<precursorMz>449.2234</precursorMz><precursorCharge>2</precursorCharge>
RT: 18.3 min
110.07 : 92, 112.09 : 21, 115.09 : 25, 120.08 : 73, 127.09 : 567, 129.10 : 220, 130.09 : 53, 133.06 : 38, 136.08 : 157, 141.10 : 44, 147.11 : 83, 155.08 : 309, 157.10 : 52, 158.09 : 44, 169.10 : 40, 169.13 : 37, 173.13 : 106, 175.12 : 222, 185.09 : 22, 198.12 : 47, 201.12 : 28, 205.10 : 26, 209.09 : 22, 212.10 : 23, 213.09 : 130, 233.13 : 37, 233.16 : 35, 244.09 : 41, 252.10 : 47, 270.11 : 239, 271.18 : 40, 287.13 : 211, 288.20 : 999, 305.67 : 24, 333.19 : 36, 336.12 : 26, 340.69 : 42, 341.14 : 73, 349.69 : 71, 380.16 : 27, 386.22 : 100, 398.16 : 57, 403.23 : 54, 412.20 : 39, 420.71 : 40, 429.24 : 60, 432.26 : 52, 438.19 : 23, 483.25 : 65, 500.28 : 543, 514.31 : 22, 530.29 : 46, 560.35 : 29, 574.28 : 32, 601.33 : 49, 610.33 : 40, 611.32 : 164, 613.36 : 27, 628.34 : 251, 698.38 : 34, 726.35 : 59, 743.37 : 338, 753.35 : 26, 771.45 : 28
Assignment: GPDQPDLR [99%]
Mods: none | Elemental formula: C37H60N12O14 | Calculated mass: 896.4352 Da | Matched intensity: 67% | Bond coverage: 7 of 7 | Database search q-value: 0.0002 | From protein: DNA-binding protein SMUBP-2 (IGHMBP2, P38935) | Taxon: Homo sapiens | Precursor neutral mass: 896.432 Da
Peak labels: y2 at 288.20; a2 at 127.09; y4 at 500.28; y6 at 743.37; b2 at 155.08; y5 at 628.34; b3 at 270.11; y1 at 175.12; y5-NH3 at 611.32; internal-PD at 213.09; internal-PDQ at 341.14; y4-NH3 at 483.25; b4 at 398.16; y3 at 403.23; b3-H2O at 252.10; y1-NH3 at 158.09; internal-DQ at 244.09; y7^2 at 420.71; y2-NH3 at 271.18; y5-H2O at 610.33; y7-NH3^2 at 412.20; b4-H2O at 380.16; y5-H2O^2 at 305.67; internal-PD-CO at 185.09; R-NH3 immonium at 112.09

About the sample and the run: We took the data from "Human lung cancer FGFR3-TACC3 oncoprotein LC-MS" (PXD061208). Taxonomy: Homo sapiens. Conditions of this sample: strain: A549; material: cell lysate immunoprecipitate; genotype: FGFR3 overexpression; extract: anti-FLAG immunoprecipitation. The sample was digested using trypsin. Note that the data were acquired on Orbitrap Exploris 480 with HCD fragmentation.